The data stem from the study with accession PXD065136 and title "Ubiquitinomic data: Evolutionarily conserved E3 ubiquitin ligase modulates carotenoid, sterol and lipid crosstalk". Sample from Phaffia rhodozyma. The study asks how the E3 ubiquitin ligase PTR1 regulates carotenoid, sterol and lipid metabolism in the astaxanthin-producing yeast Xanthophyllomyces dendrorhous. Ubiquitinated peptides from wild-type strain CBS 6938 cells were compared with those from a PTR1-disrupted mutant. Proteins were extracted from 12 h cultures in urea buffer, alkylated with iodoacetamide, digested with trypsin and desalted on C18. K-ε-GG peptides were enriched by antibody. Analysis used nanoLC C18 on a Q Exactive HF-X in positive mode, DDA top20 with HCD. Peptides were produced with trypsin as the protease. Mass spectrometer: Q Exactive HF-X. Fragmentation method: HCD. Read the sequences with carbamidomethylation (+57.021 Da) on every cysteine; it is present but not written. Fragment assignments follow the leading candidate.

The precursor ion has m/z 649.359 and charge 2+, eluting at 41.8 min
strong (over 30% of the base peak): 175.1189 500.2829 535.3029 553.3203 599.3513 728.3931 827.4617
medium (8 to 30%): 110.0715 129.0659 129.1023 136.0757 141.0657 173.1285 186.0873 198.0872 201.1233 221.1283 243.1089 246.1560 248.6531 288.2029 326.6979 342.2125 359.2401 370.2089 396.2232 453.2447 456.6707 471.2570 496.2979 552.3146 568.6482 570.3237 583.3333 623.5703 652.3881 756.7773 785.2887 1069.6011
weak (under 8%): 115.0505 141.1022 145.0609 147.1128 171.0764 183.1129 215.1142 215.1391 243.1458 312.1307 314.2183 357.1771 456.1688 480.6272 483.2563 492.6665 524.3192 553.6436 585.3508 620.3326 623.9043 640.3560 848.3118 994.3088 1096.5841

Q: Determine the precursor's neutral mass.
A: 1296.703 Da, from (m/z − 1.00728) × 2.

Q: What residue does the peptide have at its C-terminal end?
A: It is arginine (R).

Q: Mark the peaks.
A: 175.1189 = y1 | 500.2829 = y4 | 599.3513 = y5 | 728.3931 = y6 | 827.4617 = y7 | 1069.6011 = y8 | 535.3029 = y8^2 | 471.2570 = b3 | 570.3237 = b4 | 483.2563 = y4-17 | 453.2447 = b3-18 | 552.3146 = b4-18 | 201.1233 = a2 | 640.3560 = prec-18^2 | 314.2183 = int. VK(gg)-28 | 342.2125 = int. VK(gg)

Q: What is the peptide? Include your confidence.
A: EVK(gg)VEVPVER
Est. probability: 0.99

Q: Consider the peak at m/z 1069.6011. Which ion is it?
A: At m/z 1069.6011 the ion is y8, which denotes the last 8 residues (KVEVPVER), charge 1+.

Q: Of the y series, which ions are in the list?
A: y1, y4, y5, y6, y7 and y8.

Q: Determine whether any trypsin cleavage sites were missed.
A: No.

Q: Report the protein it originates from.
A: Pleckstrin homology-like domain (A0A0F7SMT2), residues 1120 to 1129.